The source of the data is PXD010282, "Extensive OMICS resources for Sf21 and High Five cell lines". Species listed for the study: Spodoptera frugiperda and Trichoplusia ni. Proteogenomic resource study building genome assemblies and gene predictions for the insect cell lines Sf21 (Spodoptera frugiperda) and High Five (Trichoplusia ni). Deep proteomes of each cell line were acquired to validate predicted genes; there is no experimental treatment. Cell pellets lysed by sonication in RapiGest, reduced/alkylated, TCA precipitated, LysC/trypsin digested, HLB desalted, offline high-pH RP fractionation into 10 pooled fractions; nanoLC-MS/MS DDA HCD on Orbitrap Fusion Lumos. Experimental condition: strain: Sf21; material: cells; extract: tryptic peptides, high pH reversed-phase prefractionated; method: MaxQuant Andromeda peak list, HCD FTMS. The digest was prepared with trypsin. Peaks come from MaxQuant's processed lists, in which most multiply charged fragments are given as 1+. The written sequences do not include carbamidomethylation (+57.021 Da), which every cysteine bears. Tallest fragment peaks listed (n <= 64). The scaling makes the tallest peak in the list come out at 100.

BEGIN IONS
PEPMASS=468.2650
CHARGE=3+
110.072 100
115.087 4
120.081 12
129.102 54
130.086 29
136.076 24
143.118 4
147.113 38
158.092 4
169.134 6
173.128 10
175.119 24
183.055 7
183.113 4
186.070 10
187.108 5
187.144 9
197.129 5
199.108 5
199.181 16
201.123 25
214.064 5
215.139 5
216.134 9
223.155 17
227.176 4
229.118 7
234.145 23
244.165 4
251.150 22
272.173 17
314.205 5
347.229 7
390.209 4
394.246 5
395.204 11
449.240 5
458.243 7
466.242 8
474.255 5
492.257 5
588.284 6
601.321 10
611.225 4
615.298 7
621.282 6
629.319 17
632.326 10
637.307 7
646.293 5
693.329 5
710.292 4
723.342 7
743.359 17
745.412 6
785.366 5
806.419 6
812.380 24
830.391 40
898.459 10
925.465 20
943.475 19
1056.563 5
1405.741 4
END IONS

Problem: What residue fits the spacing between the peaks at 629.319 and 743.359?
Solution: The two peaks differ by 114.040; this matches asparagine (N), residue mass 114.043.

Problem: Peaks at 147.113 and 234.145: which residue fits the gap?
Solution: Measured gap 87.032 versus residue mass 87.032: a match to serine (S).

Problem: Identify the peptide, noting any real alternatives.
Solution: HLSGPHNSLLLSK
Match probability: 99%
Other candidates: none found

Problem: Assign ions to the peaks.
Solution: 110.072 (H immonium) | 129.102 (y1-H2O) | 130.086 (y1-NH3) | 147.113 (y1) | 173.128 (internal LS-CO) | 183.113 (internal LS-H2O) | 199.181 (internal LL-CO) | 201.123 (internal LS) | 216.134 (y2-H2O) | 223.155 (a2) | 227.176 (internal LL) | 234.145 (y2) | 251.150 (b2) | 347.229 (y3) | 395.204 (b4) | 492.257 (b5) | 601.321 (a6) | 629.319 (b6) | 743.359 (b7) | 812.380 (b8-H2O) | 830.391 (b8) | 925.465 (b9-H2O) | 943.475 (b9) | 1056.563 (b10)